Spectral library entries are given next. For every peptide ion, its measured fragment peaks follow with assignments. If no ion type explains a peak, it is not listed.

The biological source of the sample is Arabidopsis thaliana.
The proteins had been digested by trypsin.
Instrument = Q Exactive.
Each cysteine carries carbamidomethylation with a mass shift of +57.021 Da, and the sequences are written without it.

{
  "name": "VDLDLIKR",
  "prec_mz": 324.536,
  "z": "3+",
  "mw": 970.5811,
  "mass_to_charge": [158.09, 175.12, 187.11, 265.20, 286.19, 303.21, 322.71, 344.15, 379.25, 399.27, 416.30, 436.77, 512.36, 529.39, 626.40, 627.39, 644.41],
  "rel_int": [0.03, 0.41, 0.06, 0.08, 0.07, 0.22, 0.13, 0.19, 0.13, 0.02, 0.38, 0.13, 0.02, 0.45, 0.02, 0.08, 1.00],
  "assignment": ["y1-NH3", "y1", "a2", "y4 2+", "y2-NH3", "y2", "y5 2+", "int(DLD)", "y6 2+", "y3-NH3", "y3", "y7 2+", "y4-NH3", "y4", "y5-H2O", "y5-NH3", "y5"]
}
How sure: high

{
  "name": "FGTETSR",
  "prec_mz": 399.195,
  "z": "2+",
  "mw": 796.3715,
  "mass_to_charge": [120.08, 141.07, 158.09, 159.08, 175.12, 177.10, 205.10, 245.13, 262.15, 288.14, 316.66, 346.17, 363.20, 390.19, 474.23, 492.25, 593.29, 632.30, 650.31],
  "rel_int": [1.00, 0.04, 0.05, 0.02, 0.14, 0.09, 0.11, 0.02, 0.02, 0.02, 0.17, 0.01, 0.21, 0.02, 0.04, 0.12, 0.20, 0.19, 0.50],
  "assignment": ["imm. F", "int(GT-H2O)", "y1-NH3", "int(GT)", "y1", "a2", "b2", "y2-NH3", "y2", "y5-H2O 2+", "y6-H2O 2+", "y3-NH3", "y3", "prec-H2O 2+", "y4-H2O", "y4", "y5", "y6-H2O", "y6"]
}
How sure: high

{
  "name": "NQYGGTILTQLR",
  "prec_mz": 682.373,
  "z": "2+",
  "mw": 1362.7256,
  "mass_to_charge": [136.08, 175.12, 197.13, 215.12, 215.14, 225.10, 226.08, 243.11, 288.20, 389.15, 406.17, 517.31, 616.35, 630.40, 743.48, 844.53, 901.55, 940.55, 941.54, 958.57, 1103.62, 1104.61, 1121.64, 1232.67],
  "rel_int": [0.20, 0.26, 0.07, 0.02, 0.03, 0.17, 0.36, 0.56, 0.03, 0.14, 0.15, 0.18, 0.03, 0.32, 0.21, 0.10, 0.23, 0.08, 0.02, 0.85, 0.03, 0.06, 1.00, 0.02],
  "assignment": ["imm. Y", "y1", "int(TI-H2O)", "a2", "int(TI)", "b2-H2O", "b2-NH3", "b2", "y2", "b3-NH3", "b3", "y4", "y11-H2O 2+", "y5", "y6", "y7", "y8", "y9-H2O", "y9-NH3", "y9", "y10-H2O", "y10-NH3", "y10", "y11-NH3"]
}
How sure: high

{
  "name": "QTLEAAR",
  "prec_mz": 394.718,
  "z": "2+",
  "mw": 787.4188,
  "mass_to_charge": [158.09, 175.12, 187.15, 212.10, 215.14, 243.14, 246.16, 280.17, 300.17, 317.19, 385.71, 428.23, 446.24, 559.32, 660.37],
  "rel_int": [0.19, 0.75, 0.06, 0.33, 0.08, 0.10, 0.21, 0.08, 0.06, 0.90, 0.56, 0.33, 1.00, 0.85, 0.19],
  "assignment": ["y1-NH3", "y1", "int(TL-CO)", "b2-H2O", "int(TL)", "int(LE)", "y2", "y5 2+", "y3-NH3", "y3", "prec-H2O 2+", "y4-H2O", "y4", "y5", "y6"]
}
How sure: high

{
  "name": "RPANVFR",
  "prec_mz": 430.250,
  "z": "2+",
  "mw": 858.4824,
  "mass_to_charge": [120.08, 157.11, 158.09, 175.12, 283.14, 305.16, 352.20, 421.25, 421.74, 439.24, 510.32, 521.29, 535.30, 538.31, 606.34, 657.39, 685.38, 703.39],
  "rel_int": [0.50, 0.32, 0.24, 0.84, 0.06, 0.10, 0.23, 0.27, 0.81, 0.33, 0.23, 0.06, 0.07, 0.45, 0.24, 0.24, 0.17, 1.00],
  "assignment": ["imm. F", "y1-H2O", "y1-NH3", "y1", "int(PAN)", "y2-NH3", "y6 2+", "prec-H2O 2+", "prec-NH3 2+", "b4", "a5", "b5-NH3", "y4", "b5", "y5", "a6", "b6", "y6"]
}
How sure: high

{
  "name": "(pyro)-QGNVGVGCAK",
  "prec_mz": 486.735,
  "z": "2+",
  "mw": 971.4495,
  "mass_to_charge": [129.10, 130.09, 133.04, 141.07, 147.11, 157.10, 169.06, 186.12, 200.14, 201.12, 214.12, 218.06, 218.15, 255.11, 283.11, 354.18, 378.18, 382.17, 417.19, 422.17, 435.20, 439.20, 534.27, 591.29, 690.36, 826.36],
  "rel_int": [0.21, 0.11, 0.03, 0.02, 0.19, 0.03, 0.22, 0.09, 0.03, 0.03, 0.03, 0.09, 0.20, 0.03, 0.91, 0.54, 0.10, 0.22, 0.04, 0.09, 0.78, 0.20, 0.17, 1.00, 0.03, 0.08],
  "assignment": ["y1-H2O", "y1-NH3", "imm. C(cam)", "a2", "y1", "int(VG)", "b2", "int(NV-CO)", "y2-H2O", "y2-NH3", "int(NV)", "int(GC)", "y2", "a3", "b3", "a4", "y3", "b4", "y4-H2O", "b5-NH3", "y4", "b5", "y5", "y6", "y7", "b9"]
}
How sure: high